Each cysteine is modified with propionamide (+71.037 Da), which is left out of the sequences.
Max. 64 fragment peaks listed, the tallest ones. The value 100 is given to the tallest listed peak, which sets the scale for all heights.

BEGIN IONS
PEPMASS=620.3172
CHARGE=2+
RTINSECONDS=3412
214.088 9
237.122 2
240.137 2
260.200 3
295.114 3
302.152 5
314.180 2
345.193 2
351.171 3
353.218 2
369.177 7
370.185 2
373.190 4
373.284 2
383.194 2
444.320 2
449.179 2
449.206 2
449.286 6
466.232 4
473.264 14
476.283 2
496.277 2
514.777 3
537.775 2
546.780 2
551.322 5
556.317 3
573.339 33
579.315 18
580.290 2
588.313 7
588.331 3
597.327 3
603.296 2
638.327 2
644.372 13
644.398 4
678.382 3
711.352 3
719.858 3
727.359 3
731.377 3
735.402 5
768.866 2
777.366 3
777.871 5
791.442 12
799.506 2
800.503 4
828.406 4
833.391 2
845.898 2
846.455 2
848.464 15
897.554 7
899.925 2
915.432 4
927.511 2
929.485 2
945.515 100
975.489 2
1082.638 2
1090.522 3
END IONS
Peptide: FM[+15.9949]PGFAPLTSR [almost certain, 99%]
Chemical formula: C57H86N14O15S | Monoisotopic mass: 1238.6118 Da | Error: +6.5 ppm | Explained intensity: 58% | Neutral mass: 1238.620 Da | Cleavage: one end was not made by the enzyme | Residues the ladder does not order: L8-R11
Peak labels: 476.283 y(4), 573.339 y(5), 644.372 y(6), 791.442 y(7), 848.464 y(8), 945.515 y(9), 473.264 y(9)^2, 546.780 y(10)^2, 295.114 b(2), 314.180 y(6)-NH3^2, 927.511 y(9)-H2O, 514.777 y(10)-CH4SO^2, 537.775 y(10)-H2O^2, 603.296 b(6)-CH4SO, 588.313 p-CH4SO^2, 302.152 int. PGF, 373.190 int. PGFA

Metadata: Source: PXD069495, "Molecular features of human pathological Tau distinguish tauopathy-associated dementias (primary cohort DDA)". The sample analysed here came from Homo sapiens. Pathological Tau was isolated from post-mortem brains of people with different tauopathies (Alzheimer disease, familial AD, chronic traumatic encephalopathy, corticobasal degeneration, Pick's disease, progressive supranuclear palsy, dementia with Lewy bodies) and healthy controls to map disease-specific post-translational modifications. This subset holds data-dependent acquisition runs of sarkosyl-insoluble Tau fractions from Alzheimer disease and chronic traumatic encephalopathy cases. Cleaved with trypsin. The instrument was timsTOF Pro.